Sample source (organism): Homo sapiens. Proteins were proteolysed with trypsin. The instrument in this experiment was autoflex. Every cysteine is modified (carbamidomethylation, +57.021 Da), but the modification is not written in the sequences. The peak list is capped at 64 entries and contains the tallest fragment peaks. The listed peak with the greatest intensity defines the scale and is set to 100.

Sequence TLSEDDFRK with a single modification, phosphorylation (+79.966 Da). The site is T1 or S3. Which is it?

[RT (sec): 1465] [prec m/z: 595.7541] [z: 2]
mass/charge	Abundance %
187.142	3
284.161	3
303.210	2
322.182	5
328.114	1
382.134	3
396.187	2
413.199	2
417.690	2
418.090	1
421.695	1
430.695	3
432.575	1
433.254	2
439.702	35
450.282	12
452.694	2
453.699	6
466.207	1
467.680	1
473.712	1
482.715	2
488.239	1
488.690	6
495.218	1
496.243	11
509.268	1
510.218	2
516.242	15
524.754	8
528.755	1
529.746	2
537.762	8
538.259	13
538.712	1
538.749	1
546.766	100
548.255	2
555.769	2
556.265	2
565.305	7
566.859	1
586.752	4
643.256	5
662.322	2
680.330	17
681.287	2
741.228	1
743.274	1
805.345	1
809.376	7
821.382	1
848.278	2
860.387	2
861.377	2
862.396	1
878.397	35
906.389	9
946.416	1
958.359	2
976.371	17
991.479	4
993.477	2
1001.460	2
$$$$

S3 is the site: TLS(+79.97)EDDFRK. Ion evidence (y7^2 at 488.690 and y7 at 976.371) fits S3, not T1.

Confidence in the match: near certain
Peak annotations:
| m/z | ion |
|---|---|
| 303.210 | y2 |
| 450.282 | y3 |
| 565.305 | y4 |
| 680.330 | y5 |
| 809.376 | y6 |
| 976.371 | y7 |
| 488.690 | y7^2 |
| 382.134 | b3 |
| 741.228 | b6 |
| 433.254 | y3-17 |
| 662.322 | y5-18 |
| 396.187 | y6-18^2 |
| 878.397 | y7-98 |
| 958.359 | y7-18 |
| 439.702 | y7-98^2 |
| 991.479 | y8-98 |
| 496.243 | y8-98^2 |
| 284.161 | b3-98 |
| 413.199 | b4-98 |
| 643.256 | b6-98 |
| 946.416 | b8-98 |
| 473.712 | b8-98^2 |
| 187.142 | a2 |
| 546.766 | parent-98^2 |
| 586.752 | parent-18^2 |